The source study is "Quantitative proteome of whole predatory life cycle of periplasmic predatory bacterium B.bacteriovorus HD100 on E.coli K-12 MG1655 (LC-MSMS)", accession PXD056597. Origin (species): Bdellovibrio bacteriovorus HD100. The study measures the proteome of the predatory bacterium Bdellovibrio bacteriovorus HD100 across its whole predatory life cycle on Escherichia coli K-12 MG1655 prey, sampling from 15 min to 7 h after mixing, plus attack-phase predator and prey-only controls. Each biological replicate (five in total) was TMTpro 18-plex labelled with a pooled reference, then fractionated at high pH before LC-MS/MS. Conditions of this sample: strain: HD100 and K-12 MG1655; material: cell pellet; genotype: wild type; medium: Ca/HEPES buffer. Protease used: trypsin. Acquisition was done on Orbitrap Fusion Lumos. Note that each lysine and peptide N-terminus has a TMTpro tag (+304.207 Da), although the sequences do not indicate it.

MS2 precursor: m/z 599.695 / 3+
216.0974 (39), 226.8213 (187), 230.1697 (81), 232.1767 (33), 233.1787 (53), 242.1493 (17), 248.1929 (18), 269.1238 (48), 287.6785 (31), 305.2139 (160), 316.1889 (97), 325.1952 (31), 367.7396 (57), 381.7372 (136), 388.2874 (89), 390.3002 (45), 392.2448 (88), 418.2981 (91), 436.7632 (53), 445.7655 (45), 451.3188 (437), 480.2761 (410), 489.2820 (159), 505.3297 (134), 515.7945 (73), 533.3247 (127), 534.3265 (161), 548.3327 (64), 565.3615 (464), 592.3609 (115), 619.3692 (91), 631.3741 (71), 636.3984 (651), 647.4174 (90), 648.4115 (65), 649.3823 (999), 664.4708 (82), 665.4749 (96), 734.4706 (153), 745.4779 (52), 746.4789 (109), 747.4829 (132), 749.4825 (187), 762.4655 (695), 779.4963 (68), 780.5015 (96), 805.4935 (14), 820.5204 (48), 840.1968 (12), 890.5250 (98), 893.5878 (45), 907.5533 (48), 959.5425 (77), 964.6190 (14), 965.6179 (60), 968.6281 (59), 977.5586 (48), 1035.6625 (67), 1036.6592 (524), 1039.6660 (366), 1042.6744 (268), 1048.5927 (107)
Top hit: SISGIQSAIANK (confidence 0.70); or SLSGIQSAIANK (confidence 0.25)
Measured neutral mass: 1796.063 Da
Annotation (best match): 216.0974 [int. QS] | 242.1493 [int. IQ] | 305.2139 [whole tag] | 392.2448 [b1] | 445.7655 [y6-NH3^2] | 451.3188 [y1] | 505.3297 [b2] | 548.3327 [y2-NH3] | 565.3615 [y2] | 592.3609 [b3] | 619.3692 [y3-NH3] | 631.3741 [b4-H2O] | 636.3984 [y3] | 649.3823 [b4] | 734.4706 [a5] | 749.4825 [y4] | 762.4655 [b5] | 820.5204 [y5] | 890.5250 [b6] | 907.5533 [y6] | 959.5425 [b7-H2O] | 977.5586 [b7] | 1048.5927 [b8]